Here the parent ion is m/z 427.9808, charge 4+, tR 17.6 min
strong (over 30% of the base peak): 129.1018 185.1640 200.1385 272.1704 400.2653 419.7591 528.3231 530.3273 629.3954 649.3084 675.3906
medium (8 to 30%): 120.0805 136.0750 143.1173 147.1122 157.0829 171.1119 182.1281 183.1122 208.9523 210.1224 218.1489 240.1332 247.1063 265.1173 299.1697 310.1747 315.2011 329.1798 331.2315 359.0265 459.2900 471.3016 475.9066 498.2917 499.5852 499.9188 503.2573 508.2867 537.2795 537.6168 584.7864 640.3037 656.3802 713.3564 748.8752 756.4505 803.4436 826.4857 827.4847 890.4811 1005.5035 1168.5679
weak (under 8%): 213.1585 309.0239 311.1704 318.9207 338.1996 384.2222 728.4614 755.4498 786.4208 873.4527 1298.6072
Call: VIAKEYDSQFQKPR (0.99)
Mods: none; Molecular formula: C77H121N21O23; Theoretical neutral mass: 1707.8944 Da; Precursor mass error: -0.2 ppm; Explained intensity: 43%; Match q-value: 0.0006; Protein match: Outer dynein arm-docking complex subunit 4 (SS50377_12521, V6LS99); Protein's organism: Spironucleus salmonicida; Measured neutral mass: 1707.894 Da
Fragment annotation:
m/z 272.1704: y_2
m/z 400.2653: y_3
m/z 528.3231: y_4
m/z 675.3906: y_5
m/z 338.1996: y_5++
m/z 803.4436: y_6
m/z 890.4811: y_7
m/z 1005.5035: y_8
m/z 503.2573: y_8++
m/z 1168.5679: y_9
m/z 584.7864: y_9++
m/z 649.3084: y_10++
m/z 713.3564: y_11++
m/z 475.9066: y_11+++
m/z 748.8752: y_12++
m/z 499.5852: y_12+++
m/z 537.2795: y_13+++
m/z 213.1585: b_2
m/z 786.4208: y_6-NH3
m/z 873.4527: y_7-NH3
m/z 640.3037: y_10-H2O++
m/z 185.1640: a_2
m/z 311.1704: internal AKE-H2O
m/z 329.1798: internal AKE
m/z 120.0805: immonium F
m/z 136.0750: immonium Y
m/z 499.9188: y_12+++ 13C
m/z 537.6168: y_13+++ 13C
Apparently also in the isolation window: GLNPAAVGQPARK/3 at m/z 426.91, with y_1 147.1122, b_2 171.1119, y_4 471.3016, y_6 656.3802, y_7 755.4498, y_8 826.4857

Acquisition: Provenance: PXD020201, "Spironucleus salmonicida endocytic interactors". The sample was sourced from Spironucleus salmonicida. The sample was digested using trypsin. The mass spectrometer was Orbitrap Fusion Lumos.